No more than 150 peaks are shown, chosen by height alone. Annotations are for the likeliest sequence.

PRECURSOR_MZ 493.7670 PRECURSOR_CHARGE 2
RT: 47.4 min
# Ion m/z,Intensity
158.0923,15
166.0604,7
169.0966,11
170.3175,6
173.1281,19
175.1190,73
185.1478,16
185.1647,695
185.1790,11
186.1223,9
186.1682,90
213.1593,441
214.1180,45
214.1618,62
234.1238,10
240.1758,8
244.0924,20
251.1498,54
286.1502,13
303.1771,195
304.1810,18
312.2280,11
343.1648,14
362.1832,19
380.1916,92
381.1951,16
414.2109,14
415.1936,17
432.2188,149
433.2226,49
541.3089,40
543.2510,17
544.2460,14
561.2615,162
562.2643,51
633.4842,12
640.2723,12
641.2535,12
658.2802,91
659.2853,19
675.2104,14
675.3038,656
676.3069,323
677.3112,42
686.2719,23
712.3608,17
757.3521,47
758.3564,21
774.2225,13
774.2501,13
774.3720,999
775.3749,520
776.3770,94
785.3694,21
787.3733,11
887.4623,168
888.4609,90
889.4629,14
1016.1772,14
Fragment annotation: 175.12 y1 +R, 303.18 y3 +GA, 432.22 y4 +E, 561.26 y5 +E, 675.30 y6 +N, 774.37 y7 +V, 887.46 y8 +L, 213.16 b2 +VL, 312.23 b3 +V, 158.09 y1-NH3, 286.15 y3-NH3, 414.21 y4-H2O, 415.19 y4-NH3, 543.25 y5-H2O, 658.28 y6-NH3, 757.35 y7-NH3, 185.16 a2, 186.12 internal-VN-CO, 214.12 internal-VN, 244.09 internal-NE, 186.17 a2 iso1, 214.16 b2 iso1, 304.18 y3 iso1, 433.22 y4 iso1, 562.26 y5 iso1, 659.29 y6-NH3 iso1, 676.31 y6 iso1, 677.31 y6 iso2, 758.36 y7-NH3 iso1, 775.37 y7 iso1, 776.38 y7 iso2, 888.46 y8 iso1, 889.46 y8 iso2
Hits: {"VLVNEEGAR": "99%"}
Mods: none
Elemental formula: C41H71N13O15
Calculated monoisotopic mass: 985.5193 Da
Explained intensity: 91%
Bonds covered: 7 of 8
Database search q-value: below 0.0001
Protein's organism: Bdellovibrio bacteriovorus
Measured neutral mass: 985.519 Da
Residues whose order the peaks leave open: G7-A8

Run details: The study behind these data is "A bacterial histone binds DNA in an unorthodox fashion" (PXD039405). Recorded for this sample: organism: Bdellovibrio bacteriovorus; material: cells; extract: whole cell extract; method: Q Exactive, HCD, 120 min gradient. The peptides come from proteins digested with trypsin. Ion dissociation was performed by HCD.